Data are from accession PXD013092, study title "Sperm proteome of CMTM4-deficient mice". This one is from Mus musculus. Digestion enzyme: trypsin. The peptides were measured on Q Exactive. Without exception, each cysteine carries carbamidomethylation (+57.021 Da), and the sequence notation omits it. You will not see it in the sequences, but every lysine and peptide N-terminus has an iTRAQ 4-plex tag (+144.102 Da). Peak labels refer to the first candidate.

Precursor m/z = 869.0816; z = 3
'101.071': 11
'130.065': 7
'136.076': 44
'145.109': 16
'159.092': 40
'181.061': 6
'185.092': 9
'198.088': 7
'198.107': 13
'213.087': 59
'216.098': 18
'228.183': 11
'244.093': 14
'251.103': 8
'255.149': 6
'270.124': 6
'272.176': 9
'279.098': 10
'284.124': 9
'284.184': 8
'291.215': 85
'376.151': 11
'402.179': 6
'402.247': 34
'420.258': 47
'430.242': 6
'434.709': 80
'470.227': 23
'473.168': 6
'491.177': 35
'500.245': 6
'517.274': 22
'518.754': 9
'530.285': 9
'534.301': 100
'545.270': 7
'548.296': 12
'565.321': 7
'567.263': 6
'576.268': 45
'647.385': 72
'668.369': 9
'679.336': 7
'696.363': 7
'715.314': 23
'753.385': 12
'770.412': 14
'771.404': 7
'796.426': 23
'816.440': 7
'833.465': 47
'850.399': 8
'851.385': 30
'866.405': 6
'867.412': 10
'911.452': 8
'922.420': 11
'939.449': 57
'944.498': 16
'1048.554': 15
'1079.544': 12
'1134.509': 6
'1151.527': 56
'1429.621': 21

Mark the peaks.
y1+ +K (291.215), y2+ +E (420.258), y3+ +N (534.301), y4+ +L (647.385), y5+ +W (833.465), y7+ +SQ (1048.554), b3+ +RYT (565.321), b4+ +M (696.363), b5+ +G (753.385), b6++ +D (434.709), b7+ +A (939.449), b7++ (470.227), b8++ +P (518.754), b9+ +D (1151.527), b9++ (576.268), b11+ +YD (1429.621), b11++ (715.314), y2-H2O+ (402.247), y3-NH3+ (517.274), y5-NH3+ (816.440), y6-NH3+ (944.498), b3-NH3+ (548.296), b4-NH3+ (679.336), b6-H2O+ (850.399), b6-NH3+ (851.385), b7-NH3+ (922.420), b9-NH3+ (1134.509), b9-H2O++ (567.263), a4+ (668.369), a7+ (911.452), int(PD-CO) (185.092), int(QS-H2O) (198.088), int(PD) (213.087), int(QS) (216.098), int(DQ) (244.093), int(DY-CO) (251.103), int(DY) (279.098), int(DAP) (284.124), int(PDY) (376.151), int(SQW) (402.179), int(PDYD) (491.177), Imm-Q (101.071), Imm-Y (136.076), Imm-W (159.092), cleaved tag (145.109)

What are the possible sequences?
RYTMGDAPDYDQSQWLNEK (99%)